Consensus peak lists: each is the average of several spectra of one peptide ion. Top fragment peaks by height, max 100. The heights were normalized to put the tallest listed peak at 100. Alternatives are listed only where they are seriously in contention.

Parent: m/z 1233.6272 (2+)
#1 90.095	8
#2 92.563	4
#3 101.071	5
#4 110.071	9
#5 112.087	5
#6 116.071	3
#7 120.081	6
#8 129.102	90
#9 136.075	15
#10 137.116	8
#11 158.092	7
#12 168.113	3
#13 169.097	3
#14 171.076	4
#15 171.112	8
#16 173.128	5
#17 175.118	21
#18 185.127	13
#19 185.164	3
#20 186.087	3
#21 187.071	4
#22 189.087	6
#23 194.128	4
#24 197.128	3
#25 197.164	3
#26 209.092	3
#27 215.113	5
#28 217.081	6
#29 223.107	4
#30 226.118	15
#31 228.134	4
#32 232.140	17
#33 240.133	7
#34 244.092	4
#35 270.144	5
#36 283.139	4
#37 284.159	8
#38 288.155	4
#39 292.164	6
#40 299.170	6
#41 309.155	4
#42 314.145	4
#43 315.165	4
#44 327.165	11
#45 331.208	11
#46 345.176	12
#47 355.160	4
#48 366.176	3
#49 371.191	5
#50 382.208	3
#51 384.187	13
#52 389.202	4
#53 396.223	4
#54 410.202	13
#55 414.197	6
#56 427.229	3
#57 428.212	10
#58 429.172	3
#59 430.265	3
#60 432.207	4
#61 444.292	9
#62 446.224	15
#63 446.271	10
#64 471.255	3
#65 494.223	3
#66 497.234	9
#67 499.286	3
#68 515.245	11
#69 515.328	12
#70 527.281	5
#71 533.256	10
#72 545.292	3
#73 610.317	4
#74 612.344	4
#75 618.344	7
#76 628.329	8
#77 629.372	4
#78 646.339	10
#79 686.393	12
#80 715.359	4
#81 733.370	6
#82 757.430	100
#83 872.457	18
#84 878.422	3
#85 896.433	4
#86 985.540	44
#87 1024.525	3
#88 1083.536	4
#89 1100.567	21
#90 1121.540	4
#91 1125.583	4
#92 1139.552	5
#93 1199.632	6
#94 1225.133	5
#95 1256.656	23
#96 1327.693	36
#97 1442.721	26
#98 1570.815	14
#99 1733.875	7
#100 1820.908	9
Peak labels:
ion	m/z
y1	175.118
y2	232.140
y3	331.208
y4	444.292
y5	515.328
y6	629.372
y7	686.393
y8	757.430
y9	872.457
y10	985.540
y11	1100.567
y12	1199.632
y13	1256.656
y14	1327.693
y15	1442.721
y16	1570.815
y17	1733.875
y18	1820.908
y22^2	1125.583
b2	217.081
b3	345.176
b4	446.224
b5	533.256
b6	646.339
b7	733.370
b8	896.433
b9	1024.525
b10	1139.552
y1-17	158.092
y2-17	215.113
y6-17	612.344
y11-17	1083.536
b3-18	327.165
b4-18	428.212
b5-18	515.245
b6-18	628.329
b7-18	715.359
b8-18	878.422
b10-18	1121.540
a2	189.087
a6	618.344
int AL	185.127
int NA	186.087
int DA	187.071
int AGV	228.134
int DAG	244.092
int SLS-18	270.144
int SLS	288.155
int YK	292.164
int NAL	299.170
int AGNA	314.145
int KDA	315.165
int TSLS	389.202
int KTSL	430.265
int DKTS	432.207
int SYKD	494.223
imm R-17	112.087
imm Y	136.075
Possible peptides:
1. TDKTSLSYKDAGVDIDAGNALVGR [very high]
Monoisotopic mass: 2465.2398 Da
Explained intensity: 67%
Order not fixed by the main ion series: T1-D2

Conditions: Sample species: Escherichia coli. Fragmentation was done with HCD.